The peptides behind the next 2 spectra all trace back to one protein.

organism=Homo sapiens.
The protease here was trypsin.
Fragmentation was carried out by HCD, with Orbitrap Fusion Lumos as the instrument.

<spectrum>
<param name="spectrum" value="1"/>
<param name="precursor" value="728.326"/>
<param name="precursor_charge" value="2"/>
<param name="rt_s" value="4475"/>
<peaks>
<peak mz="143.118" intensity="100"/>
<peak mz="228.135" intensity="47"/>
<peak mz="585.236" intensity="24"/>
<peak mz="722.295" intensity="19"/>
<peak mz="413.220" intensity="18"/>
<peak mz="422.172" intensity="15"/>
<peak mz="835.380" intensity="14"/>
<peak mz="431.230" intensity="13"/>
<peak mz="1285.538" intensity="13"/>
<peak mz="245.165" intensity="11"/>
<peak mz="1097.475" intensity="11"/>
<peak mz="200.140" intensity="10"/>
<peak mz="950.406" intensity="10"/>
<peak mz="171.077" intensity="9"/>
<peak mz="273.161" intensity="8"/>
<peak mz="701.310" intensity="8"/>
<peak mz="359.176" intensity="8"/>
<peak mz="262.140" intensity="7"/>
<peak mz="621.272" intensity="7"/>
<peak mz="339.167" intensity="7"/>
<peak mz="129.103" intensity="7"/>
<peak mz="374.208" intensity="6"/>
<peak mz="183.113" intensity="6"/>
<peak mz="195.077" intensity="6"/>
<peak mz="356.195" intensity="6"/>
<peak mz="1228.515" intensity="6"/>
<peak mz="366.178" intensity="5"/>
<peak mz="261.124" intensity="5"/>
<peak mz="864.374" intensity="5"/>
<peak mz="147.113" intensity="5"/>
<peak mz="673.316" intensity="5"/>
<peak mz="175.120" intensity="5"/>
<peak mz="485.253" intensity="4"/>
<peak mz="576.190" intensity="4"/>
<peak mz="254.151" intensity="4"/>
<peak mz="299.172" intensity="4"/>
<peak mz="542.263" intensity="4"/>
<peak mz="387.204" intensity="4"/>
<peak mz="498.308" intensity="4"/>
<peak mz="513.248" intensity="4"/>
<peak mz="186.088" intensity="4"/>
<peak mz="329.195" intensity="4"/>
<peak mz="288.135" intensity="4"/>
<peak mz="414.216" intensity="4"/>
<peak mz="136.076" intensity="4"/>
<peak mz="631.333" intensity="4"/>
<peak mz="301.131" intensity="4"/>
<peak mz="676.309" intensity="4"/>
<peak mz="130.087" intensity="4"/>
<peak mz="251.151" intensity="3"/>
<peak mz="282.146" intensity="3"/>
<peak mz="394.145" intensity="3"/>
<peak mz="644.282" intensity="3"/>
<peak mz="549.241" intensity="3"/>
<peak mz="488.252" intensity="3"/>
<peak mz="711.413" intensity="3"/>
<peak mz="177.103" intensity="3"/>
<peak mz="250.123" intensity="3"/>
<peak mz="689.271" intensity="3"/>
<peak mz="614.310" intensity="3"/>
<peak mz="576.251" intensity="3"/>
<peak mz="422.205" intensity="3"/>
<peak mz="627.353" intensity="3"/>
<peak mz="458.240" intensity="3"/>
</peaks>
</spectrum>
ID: (cam)-LGMFDLHYC(cam)DK (85%) / something else (15%)
Fragment ions: y1-H2O (129.103), y1-NH3 (130.087), immonium Y (136.076), a1 (143.118), y1 (147.113), a2 (200.140), b2 (228.135), int LH (251.151), y2 (262.140), int HY (301.131), b3 (359.176), int DLH (366.178), int MFD (394.145), int LHY (414.216), y3 (422.172), int FDLH (513.248), y8 2+ (549.241), int HYC(cam)D (576.190), y4 (585.236), b5 (621.272), y5 (722.295), y6 (835.380), y7 (950.406), y8 (1097.475), y9 (1228.515), y10 (1285.538)

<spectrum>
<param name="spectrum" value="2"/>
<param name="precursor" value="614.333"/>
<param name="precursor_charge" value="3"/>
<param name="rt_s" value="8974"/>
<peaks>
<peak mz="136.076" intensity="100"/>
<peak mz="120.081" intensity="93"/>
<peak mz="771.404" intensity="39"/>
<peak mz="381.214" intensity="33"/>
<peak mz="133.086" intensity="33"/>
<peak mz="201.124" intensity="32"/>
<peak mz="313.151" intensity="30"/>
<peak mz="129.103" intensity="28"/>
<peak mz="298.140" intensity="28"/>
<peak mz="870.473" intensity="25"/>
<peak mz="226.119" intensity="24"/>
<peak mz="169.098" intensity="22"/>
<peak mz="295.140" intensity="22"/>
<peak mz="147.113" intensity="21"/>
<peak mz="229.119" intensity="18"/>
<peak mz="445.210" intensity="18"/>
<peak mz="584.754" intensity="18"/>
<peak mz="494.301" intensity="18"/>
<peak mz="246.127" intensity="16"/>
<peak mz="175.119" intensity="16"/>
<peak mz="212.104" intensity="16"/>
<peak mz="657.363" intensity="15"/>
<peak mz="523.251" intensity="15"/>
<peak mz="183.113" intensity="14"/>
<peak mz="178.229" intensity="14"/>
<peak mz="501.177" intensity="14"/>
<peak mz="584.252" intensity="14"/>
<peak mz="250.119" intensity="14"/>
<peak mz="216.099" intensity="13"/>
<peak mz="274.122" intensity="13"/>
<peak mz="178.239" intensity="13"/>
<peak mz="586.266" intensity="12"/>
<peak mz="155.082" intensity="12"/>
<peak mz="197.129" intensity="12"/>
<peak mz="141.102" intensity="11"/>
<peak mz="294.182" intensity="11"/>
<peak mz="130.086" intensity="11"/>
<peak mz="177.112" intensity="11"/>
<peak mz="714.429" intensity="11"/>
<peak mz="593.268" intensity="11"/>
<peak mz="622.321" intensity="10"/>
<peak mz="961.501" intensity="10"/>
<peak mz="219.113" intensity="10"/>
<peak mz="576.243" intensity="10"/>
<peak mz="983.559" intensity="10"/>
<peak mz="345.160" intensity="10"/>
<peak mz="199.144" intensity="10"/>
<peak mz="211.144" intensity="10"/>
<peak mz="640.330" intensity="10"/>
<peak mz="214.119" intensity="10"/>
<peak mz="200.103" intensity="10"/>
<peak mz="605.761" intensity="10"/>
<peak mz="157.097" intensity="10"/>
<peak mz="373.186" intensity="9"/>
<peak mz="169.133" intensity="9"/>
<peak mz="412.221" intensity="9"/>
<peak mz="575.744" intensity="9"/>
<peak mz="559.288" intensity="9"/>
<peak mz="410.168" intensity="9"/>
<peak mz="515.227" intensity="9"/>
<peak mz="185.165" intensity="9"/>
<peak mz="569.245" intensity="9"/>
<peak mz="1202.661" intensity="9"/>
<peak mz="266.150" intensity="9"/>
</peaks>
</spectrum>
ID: LDPNTVFALVNYISFK (99%)
Fragment ions: immonium F (120.081), y1-H2O (129.103), y1-NH3 (130.086), immonium Y (136.076), y1 (147.113), a2 (201.124), int PN (212.104), int VN (214.119), int NT (216.099), int FA (219.113), b2 (229.119), y2 (294.182), int PNT-H2O (295.140), int PNT (313.151), y3 (381.214), int PNTV (412.221), y4 (494.301), b5-H2O (523.251), int PNTVF (559.288), b6-H2O (622.321), b6 (640.330), y5 (657.363), y6 (771.404), y7 (870.473), y8 (983.559)

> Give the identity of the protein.
Alpha-1-antiproteinase (SERPINA1, P34955, Bos taurus).

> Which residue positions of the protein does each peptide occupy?
LDPNTVFALVNYISFK (198-213), LGMFDLHYCDK (246-256).

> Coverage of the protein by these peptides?
27 of 416 residues covered (6%).